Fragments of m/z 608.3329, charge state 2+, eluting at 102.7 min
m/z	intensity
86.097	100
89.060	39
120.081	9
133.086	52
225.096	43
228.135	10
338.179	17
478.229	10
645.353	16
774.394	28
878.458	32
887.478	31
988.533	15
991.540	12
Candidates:
1. INTLEDELIR [90%]
Modifications: none; Calculated mass: 1214.6507 Da; Precursor error: +0.5 ppm; Share of listed intensity explained: 48%; Backbone bonds with an ion: 4 of 9; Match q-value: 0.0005; Protein match: Intracellular protein transport protein USO1 (USO1, P25386); Residues: 1387-1396
Annotated peaks: imm L/I = 86.097, b2 = 228.135, y5 = 645.353, y6 = 774.394, y7 = 887.478, y8 = 988.533

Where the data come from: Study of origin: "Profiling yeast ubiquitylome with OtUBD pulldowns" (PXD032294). In terms of species, the sample is from Saccharomyces cerevisiae. Experimental condition: material: whole cell lysate, affinity pulldown eluate; medium: YPD; time: mid-exponential phase. Protease for the digest: trypsin. Spectrometer: Q Exactive.